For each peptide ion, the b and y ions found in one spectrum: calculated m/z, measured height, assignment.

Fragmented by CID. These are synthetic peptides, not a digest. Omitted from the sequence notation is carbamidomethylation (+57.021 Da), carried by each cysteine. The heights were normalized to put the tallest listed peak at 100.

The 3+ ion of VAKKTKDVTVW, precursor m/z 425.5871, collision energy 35
171.11 (1) "b(2)"
205.10 (15) "y(1)"
214.15 (1) "b(4)²⁺"
299.21 (1) "b(3)"
304.17 (1) "y(2)"
328.73 (1) "b(6)²⁺"
374.21 (1) "y(6)²⁺"
386.24 (1) "b(7)²⁺"
427.30 (1) "b(4)"
435.77 (1) "b(8)²⁺"
486.30 (5) "b(9)²⁺"
488.78 (1) "y(8)²⁺"
504.28 (1) "y(4)"
535.83 (100) "b(10)²⁺"
552.82 (1) "y(9)²⁺"
588.34 (1) "y(10)²⁺"
656.45 (1) "b(6)"
771.47 (1) "b(7)"
870.54 (1) "b(8)"
971.59 (1) "b(9)"
976.55 (1) "y(8)"

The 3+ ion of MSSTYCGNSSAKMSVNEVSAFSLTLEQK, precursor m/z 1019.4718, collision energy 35
366.22 (1) "y(6)²⁺"
404.21 (6) "y(3)"
407.16 (1) "b(4)"
483.27 (1) "y(8)²⁺"
517.30 (13) "y(4)"
562.30 (1) "y(10)²⁺"
570.22 (2) "b(5)"
618.35 (19) "y(5)"
637.76 (2) "b(12)²⁺"
676.36 (2) "y(12)²⁺"
703.28 (2) "b(13)²⁺"
730.25 (2) "b(6)"
731.43 (20) "y(6)"
733.38 (3) "y(13)²⁺"
782.91 (4) "y(14)²⁺"
787.27 (6) "b(7)"
796.33 (7) "b(15)²⁺"
818.46 (43) "y(7)"
853.35 (7) "b(16)²⁺"
901.32 (10) "b(8)"
917.87 (15) "b(17)²⁺"
965.53 (74) "y(8)"
967.41 (42) "b(18)²⁺"
988.35 (34) "b(9)"
991.52 (31) "y(18)²⁺"
1010.92 (36) "b(19)²⁺"
1035.03 (5) "y(19)²⁺"
1036.57 (33) "y(9)"
1046.44 (4) "b(20)²⁺"
1075.38 (4) "b(10)"
1078.55 (9) "y(20)²⁺"
1119.98 (9) "b(21)²⁺"
1123.60 (100) "y(10)"
1146.42 (11) "b(11)"
1163.49 (8) "b(22)²⁺"
1164.08 (19) "y(22)²⁺"
1220.03 (6) "b(23)²⁺"
1222.67 (40) "y(11)"
1244.10 (15) "y(23)²⁺"
1274.51 (10) "b(12)"
1325.63 (16) "y(24)²⁺"
1327.10 (7) "b(25)²⁺"
1351.71 (21) "y(12)"
1376.15 (6) "y(25)²⁺"
1405.55 (5) "b(13)"
1419.67 (8) "y(26)²⁺"
1455.65 (14) "b(27)²⁺"
1463.18 (1) "y(27)²⁺"
1465.75 (23) "y(13)"
1492.59 (4) "b(14)"
1564.82 (4) "y(14)"
1591.65 (4) "b(15)"
1651.85 (1) "y(15)"
1705.70 (1) "b(16)"
1782.89 (1) "y(16)"
1834.74 (1) "b(17)"
1933.81 (1) "b(18)"

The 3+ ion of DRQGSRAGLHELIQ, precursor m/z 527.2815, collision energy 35
147.08 (1) "y(1)"
229.11 (1) "b(4)²⁺"
260.16 (9) "y(2)"
272.14 (1) "b(2)"
320.18 (1) "y(5)²⁺"
350.68 (1) "b(6)²⁺"
373.24 (1) "y(3)"
376.72 (1) "y(6)²⁺"
386.20 (1) "b(7)²⁺"
400.19 (1) "b(3)"
405.23 (1) "y(7)²⁺"
457.22 (1) "b(4)"
471.25 (2) "b(9)²⁺"
502.29 (2) "y(4)"
518.80 (4) "y(9)²⁺"
539.78 (7) "b(10)²⁺"
544.25 (1) "b(5)"
562.31 (1) "y(10)²⁺"
604.30 (29) "b(11)²⁺"
639.35 (1) "y(5)"
660.84 (51) "b(12)²⁺"
700.35 (1) "b(6)"
717.38 (100) "b(13)²⁺"
752.43 (1) "y(6)"
771.39 (1) "b(7)"
809.45 (1) "y(7)"
828.41 (1) "b(8)"
880.49 (1) "y(8)"
941.49 (1) "b(9)"
1078.55 (1) "b(10)"
1320.68 (1) "b(12)"

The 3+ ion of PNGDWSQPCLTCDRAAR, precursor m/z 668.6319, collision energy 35
212.10 (5) "b(2)"
237.15 (4) "y(4)²⁺"
246.16 (1) "y(2)"
269.12 (2) "b(3)"
294.66 (1) "y(5)²⁺"
317.19 (1) "y(3)"
374.68 (2) "y(6)²⁺"
384.15 (13) "b(4)"
425.20 (3) "y(7)²⁺"
473.29 (5) "y(4)"
481.75 (2) "y(8)²⁺"
561.76 (2) "y(9)²⁺"
570.23 (5) "b(5)"
588.32 (1) "y(5)"
610.29 (77) "y(10)²⁺"
657.26 (23) "b(6)"
674.32 (3) "y(11)²⁺"
717.83 (69) "y(12)²⁺"
748.35 (1) "y(6)"
785.32 (5) "b(7)"
810.87 (99) "y(13)²⁺"
844.35 (1) "b(14)²⁺"
849.40 (1) "y(7)"
868.39 (29) "y(14)²⁺"
879.87 (1) "b(15)²⁺"
882.37 (1) "b(8)"
896.90 (100) "y(15)²⁺"
915.39 (1) "b(16)²⁺"
953.92 (54) "y(16)²⁺"
962.48 (1) "y(8)"
1042.40 (1) "b(9)"
1122.51 (1) "y(9)"
1155.49 (1) "b(10)"
1219.57 (1) "y(10)"
1256.54 (1) "b(11)"
1416.57 (1) "b(12)"
1434.66 (1) "y(12)"
1531.59 (1) "b(13)"
1620.74 (1) "y(13)"

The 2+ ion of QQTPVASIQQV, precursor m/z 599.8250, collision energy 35
246.14 (29) "y(2)"
257.12 (18) "b(2)"
358.17 (33) "b(3)"
374.20 (44) "y(3)"
455.22 (13) "b(4)"
487.29 (50) "y(4)"
554.29 (96) "b(5)"
574.32 (100) "y(5)"
625.33 (75) "b(6)"
645.36 (65) "y(6)"
712.36 (46) "b(7)"
825.45 (73) "b(8)"
841.48 (46) "y(8)"
942.53 (3) "y(9)"
953.51 (81) "b(9)"
1081.56 (9) "b(10)"

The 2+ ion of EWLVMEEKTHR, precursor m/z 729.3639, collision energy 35
312.18 (15) "y(2)"
316.13 (12) "b(2)"
400.21 (4) "y(6)²⁺"
413.23 (27) "y(3)"
429.21 (17) "b(3)"
465.73 (13) "y(7)²⁺"
515.26 (21) "y(8)²⁺"
523.25 (3) "b(8)²⁺"
528.28 (7) "b(4)"
541.32 (28) "y(4)"
571.80 (29) "y(9)²⁺"
573.78 (3) "b(9)²⁺"
642.31 (11) "b(10)²⁺"
659.32 (13) "b(5)"
664.84 (47) "y(10)²⁺"
670.36 (39) "y(5)"
788.36 (7) "b(6)"
799.41 (44) "y(6)"
917.41 (7) "b(7)"
930.45 (100) "y(7)"
1029.51 (55) "y(8)"
1045.50 (6) "b(8)"
1142.60 (12) "y(9)"
1146.55 (5) "b(9)"
1283.61 (11) "b(10)"
1328.68 (1) "y(10)"

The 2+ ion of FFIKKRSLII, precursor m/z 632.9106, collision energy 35
245.19 (2) "y(2)"
295.14 (15) "b(2)"
301.21 (1) "y(5)²⁺"
358.27 (1) "y(3)"
365.25 (1) "y(6)²⁺"
408.23 (3) "b(3)"
429.30 (5) "y(7)²⁺"
445.30 (1) "y(4)"
454.28 (1) "b(7)²⁺"
485.84 (20) "y(8)²⁺"
510.82 (18) "b(8)²⁺"
536.32 (2) "b(4)"
559.38 (8) "y(9)²⁺"
567.36 (100) "b(9)²⁺"
601.40 (12) "y(5)"
664.42 (1) "b(5)"
729.50 (22) "y(6)"
820.52 (2) "b(6)"
857.59 (15) "y(7)"
907.55 (1) "b(7)"
970.68 (8) "y(8)"
1020.64 (3) "b(8)"
1117.75 (1) "y(9)"
1133.72 (1) "b(9)"

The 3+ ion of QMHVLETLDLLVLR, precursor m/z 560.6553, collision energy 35
175.12 (7) "y(1)"
199.09 (1) "b(3)²⁺"
250.68 (1) "y(4)²⁺"
260.11 (1) "b(2)"
288.20 (29) "y(2)"
305.16 (1) "b(5)²⁺"
307.22 (5) "y(5)²⁺"
364.74 (5) "y(6)²⁺"
369.68 (2) "b(6)²⁺"
387.27 (96) "y(3)"
397.17 (1) "b(3)"
420.21 (9) "b(7)²⁺"
421.28 (7) "y(7)²⁺"
471.80 (7) "y(8)²⁺"
476.75 (46) "b(8)²⁺"
496.23 (2) "b(4)"
500.36 (66) "y(4)"
534.26 (41) "b(9)²⁺"
536.32 (3) "y(9)²⁺"
590.81 (82) "b(10)²⁺"
592.87 (3) "y(10)²⁺"
609.32 (3) "b(5)"
613.44 (17) "y(5)"
647.35 (100) "b(11)²⁺"
696.88 (53) "b(12)²⁺"
710.93 (2) "y(12)²⁺"
728.47 (53) "y(6)"
738.36 (4) "b(6)"
753.42 (22) "b(13)²⁺"
776.45 (1) "y(13)²⁺"
839.41 (7) "b(7)"
841.55 (6) "y(7)"
942.60 (1) "y(8)"
952.49 (4) "b(8)"
1067.52 (6) "b(9)"
1071.64 (1) "y(9)"
1180.60 (2) "b(10)"

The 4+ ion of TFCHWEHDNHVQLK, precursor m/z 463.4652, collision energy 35
147.11 (1) "y(1)"
244.17 (2) "y(4)²⁺"
249.12 (6) "b(2)"
260.20 (1) "y(2)"
273.61 (1) "b(4)²⁺"
285.16 (1) "y(7)³⁺"
312.70 (1) "y(5)²⁺"
330.84 (2) "y(8)³⁺"
333.47 (1) "b(7)³⁺"
369.72 (20) "y(6)²⁺"
388.26 (3) "y(3)"
409.15 (1) "b(3)"
427.23 (3) "y(7)²⁺"
431.17 (3) "b(6)²⁺"
435.88 (7) "y(10)³⁺"
455.51 (9) "b(10)³⁺"
481.57 (9) "y(11)³⁺"
487.32 (6) "y(4)"
488.54 (3) "b(11)³⁺"
495.76 (5) "y(8)²⁺"
499.70 (1) "b(7)²⁺"
531.22 (6) "b(12)³⁺"
534.91 (100) "y(12)³⁺"
546.21 (2) "b(4)"
557.21 (13) "b(8)²⁺"
560.28 (2) "y(9)²⁺"
568.92 (1) "b(13)³⁺"
614.24 (2) "b(9)²⁺"
624.38 (1) "y(5)"
653.32 (5) "y(10)²⁺"
682.76 (4) "b(10)²⁺"
721.85 (3) "y(11)²⁺"
732.29 (1) "b(5)"
732.30 (1) "b(11)²⁺"
738.43 (1) "y(6)"
796.33 (2) "b(12)²⁺"
853.45 (1) "y(7)"
861.33 (1) "b(6)"
998.39 (1) "b(7)"
1119.55 (1) "y(9)"
1227.46 (1) "b(9)"

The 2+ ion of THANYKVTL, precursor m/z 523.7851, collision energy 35
233.15 (25) "y(2)"
239.11 (53) "b(2)"
294.13 (1) "b(5)²⁺"
310.15 (15) "b(3)"
312.19 (1) "y(5)²⁺"
332.22 (4) "y(3)"
358.18 (2) "b(6)²⁺"
369.21 (1) "y(6)²⁺"
407.71 (22) "b(7)²⁺"
424.19 (8) "b(4)"
458.24 (100) "b(8)²⁺"
460.31 (9) "y(4)"
473.26 (36) "y(8)²⁺"
587.26 (16) "b(5)"
623.38 (6) "y(5)"
715.35 (16) "b(6)"
737.42 (20) "y(6)"
808.46 (88) "y(7)"
814.42 (27) "b(7)"
915.47 (3) "b(8)"
945.52 (1) "y(8)"

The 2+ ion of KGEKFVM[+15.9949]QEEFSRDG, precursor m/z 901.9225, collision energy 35
315.17 (7) "b(3)"
347.17 (5) "y(3)"
420.18 (1) "y(7)²⁺"
434.20 (13) "y(4)"
443.26 (31) "b(4)"
484.21 (1) "y(8)²⁺"
547.27 (1) "b(9)²⁺"
581.27 (39) "y(5)"
590.33 (8) "b(5)"
607.26 (3) "y(10)²⁺"
685.33 (1) "b(11)²⁺"
689.40 (27) "b(6)"
710.31 (40) "y(6)"
728.84 (2) "b(12)²⁺"
744.84 (24) "y(12)²⁺"
806.89 (29) "b(13)²⁺"
809.36 (25) "y(13)²⁺"
836.43 (9) "b(7)"
837.88 (100) "y(14)²⁺"
839.35 (30) "y(7)"
864.41 (95) "b(14)²⁺"
964.49 (5) "b(8)"
967.41 (29) "y(8)"
1093.53 (16) "b(9)"
1114.45 (50) "y(9)"
1213.52 (35) "y(10)"
1222.58 (18) "b(10)"
1360.58 (42) "y(11)"
1369.65 (5) "b(11)"
1456.68 (3) "b(12)"
1488.68 (7) "y(12)"
1617.72 (1) "y(13)"
1674.74 (4) "y(14)"